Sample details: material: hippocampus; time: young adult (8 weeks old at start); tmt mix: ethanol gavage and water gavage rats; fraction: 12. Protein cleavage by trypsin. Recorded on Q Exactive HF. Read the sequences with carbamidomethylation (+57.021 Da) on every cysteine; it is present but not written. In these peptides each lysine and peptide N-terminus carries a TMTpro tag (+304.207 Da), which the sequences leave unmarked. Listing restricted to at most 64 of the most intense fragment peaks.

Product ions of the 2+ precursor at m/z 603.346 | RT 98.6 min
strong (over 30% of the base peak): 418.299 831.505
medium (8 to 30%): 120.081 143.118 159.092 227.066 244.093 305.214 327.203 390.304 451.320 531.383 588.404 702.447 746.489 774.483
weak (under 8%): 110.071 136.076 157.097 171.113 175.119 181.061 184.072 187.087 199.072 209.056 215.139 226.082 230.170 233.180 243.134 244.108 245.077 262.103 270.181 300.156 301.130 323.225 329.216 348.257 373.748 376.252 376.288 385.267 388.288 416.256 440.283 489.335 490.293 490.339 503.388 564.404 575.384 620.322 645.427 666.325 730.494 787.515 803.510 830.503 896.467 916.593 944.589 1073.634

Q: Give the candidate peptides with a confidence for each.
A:
1. ILGWGIEN - 0.99

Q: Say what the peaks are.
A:
internal LG-CO 143.118
imm(W) 159.092
internal LG 171.113
internal IE-CO 215.139
internal IE 243.134
y2-H2O 244.093
internal GW 244.108
y2-NH3 245.077
y2 262.103
internal GIE 300.156
internal GWG 301.130
intact tag 305.214
a1 390.304
b1 418.299
a2 503.388
b2 531.383
b3 588.404
a4 746.489
b4 774.483
a5 803.510
b5 831.505
a6 916.593
b6 944.589
b7 1073.634

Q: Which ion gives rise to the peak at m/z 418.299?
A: m/z 418.299 corresponds to b1, i.e. the first residue (I), charge 1+.

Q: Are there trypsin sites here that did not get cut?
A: The peptide contains none.